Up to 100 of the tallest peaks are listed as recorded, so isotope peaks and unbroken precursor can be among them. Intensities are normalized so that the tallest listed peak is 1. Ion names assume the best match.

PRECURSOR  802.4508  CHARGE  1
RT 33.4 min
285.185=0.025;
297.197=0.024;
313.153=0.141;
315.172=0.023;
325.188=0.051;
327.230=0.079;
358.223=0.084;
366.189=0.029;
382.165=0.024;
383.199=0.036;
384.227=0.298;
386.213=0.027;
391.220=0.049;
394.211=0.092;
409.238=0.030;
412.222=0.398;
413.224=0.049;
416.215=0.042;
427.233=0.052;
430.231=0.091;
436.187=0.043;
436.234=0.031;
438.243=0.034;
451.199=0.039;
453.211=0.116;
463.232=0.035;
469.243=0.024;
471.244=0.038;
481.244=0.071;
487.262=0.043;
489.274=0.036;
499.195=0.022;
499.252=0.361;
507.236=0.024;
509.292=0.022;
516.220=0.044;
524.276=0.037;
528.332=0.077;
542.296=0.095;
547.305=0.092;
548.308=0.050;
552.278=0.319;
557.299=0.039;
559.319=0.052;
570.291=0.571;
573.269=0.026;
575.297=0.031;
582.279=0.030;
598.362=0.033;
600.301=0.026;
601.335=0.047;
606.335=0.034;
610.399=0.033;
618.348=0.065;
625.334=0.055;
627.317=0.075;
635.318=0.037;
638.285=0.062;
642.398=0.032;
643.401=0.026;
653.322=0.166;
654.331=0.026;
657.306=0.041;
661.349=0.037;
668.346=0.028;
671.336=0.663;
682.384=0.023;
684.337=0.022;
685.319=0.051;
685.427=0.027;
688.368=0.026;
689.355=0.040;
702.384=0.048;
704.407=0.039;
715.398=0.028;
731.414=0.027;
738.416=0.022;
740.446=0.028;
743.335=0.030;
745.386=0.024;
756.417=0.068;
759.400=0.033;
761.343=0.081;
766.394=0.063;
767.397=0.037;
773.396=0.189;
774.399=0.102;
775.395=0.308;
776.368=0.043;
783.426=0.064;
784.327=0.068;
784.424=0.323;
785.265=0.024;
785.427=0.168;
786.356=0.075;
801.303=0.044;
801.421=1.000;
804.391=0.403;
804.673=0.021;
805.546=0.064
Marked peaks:
ion	m/z
y4	391.22
y6 +GV	547.31
y7 +A	618.35
y8 +P	715.40
b4	313.15
b5 +V	412.22
b6 +S	499.25
b7 +A	570.29
b8 +T	671.34
b5-H2O	394.21
b6-H2O	481.24
b7-H2O	552.28
b8-H2O	653.32
a5	384.23
a7	542.30
precursor-H2O	784.42
AGVS internal	315.17
PAGV internal	325.19
b5 iso1	413.22
y6 iso1	548.31
b8-H2O iso1	654.33
precursor-H2O iso1	785.43
Proposed peptide: SPAGVSATL
Confidence: highly likely
Molecular formula: C34H59N9O13
Explained intensity: 45%
Bond coverage: 8 of 8
Order not fixed by the main ion series: none

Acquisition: Source species: Homo sapiens. The sample: material: pancreatic islets; clinical group: non-diabetic donor; treatment: none (untreated); extract: HLA class I-bound peptides (W6/32 immunoprecipitation). Note that the peptides were measured with no protease digestion. Spectrometer: timsTOF SCP.